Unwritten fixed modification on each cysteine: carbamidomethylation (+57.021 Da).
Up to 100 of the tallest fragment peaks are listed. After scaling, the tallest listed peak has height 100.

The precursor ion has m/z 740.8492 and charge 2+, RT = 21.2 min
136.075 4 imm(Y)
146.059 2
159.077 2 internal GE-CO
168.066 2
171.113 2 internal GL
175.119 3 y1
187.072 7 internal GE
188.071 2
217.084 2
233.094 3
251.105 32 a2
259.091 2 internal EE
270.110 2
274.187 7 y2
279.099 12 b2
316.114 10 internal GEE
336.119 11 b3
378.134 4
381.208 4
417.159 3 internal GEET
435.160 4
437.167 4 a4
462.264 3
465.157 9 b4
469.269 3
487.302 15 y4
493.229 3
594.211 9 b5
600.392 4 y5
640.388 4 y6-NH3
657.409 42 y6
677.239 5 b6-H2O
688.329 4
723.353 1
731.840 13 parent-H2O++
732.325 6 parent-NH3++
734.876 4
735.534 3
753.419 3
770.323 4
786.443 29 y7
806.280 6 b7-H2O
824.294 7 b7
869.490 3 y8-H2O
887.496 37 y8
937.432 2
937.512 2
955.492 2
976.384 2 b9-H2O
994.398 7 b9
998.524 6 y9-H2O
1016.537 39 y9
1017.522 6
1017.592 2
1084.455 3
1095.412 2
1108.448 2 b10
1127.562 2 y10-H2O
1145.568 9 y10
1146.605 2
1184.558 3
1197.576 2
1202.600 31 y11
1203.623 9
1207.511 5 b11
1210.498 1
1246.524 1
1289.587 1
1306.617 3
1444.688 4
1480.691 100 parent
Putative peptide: DYGEETEGLNVVR, 0.99
Molecular formula: C62H97N17O25
Theoretical neutral mass: 1479.6842 Da
Error: -0.2 ppm
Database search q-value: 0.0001
Precursor neutral mass: 1479.684 Da
Stretches of unproven order: D1-Y2

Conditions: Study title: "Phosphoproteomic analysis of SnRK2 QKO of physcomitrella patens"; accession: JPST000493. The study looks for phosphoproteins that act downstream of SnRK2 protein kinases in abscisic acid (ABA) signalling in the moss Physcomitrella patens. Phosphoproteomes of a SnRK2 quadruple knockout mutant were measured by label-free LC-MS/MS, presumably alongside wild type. Digestion enzyme: trypsin. The experiment used TripleTOF 5600 as its mass spectrometer.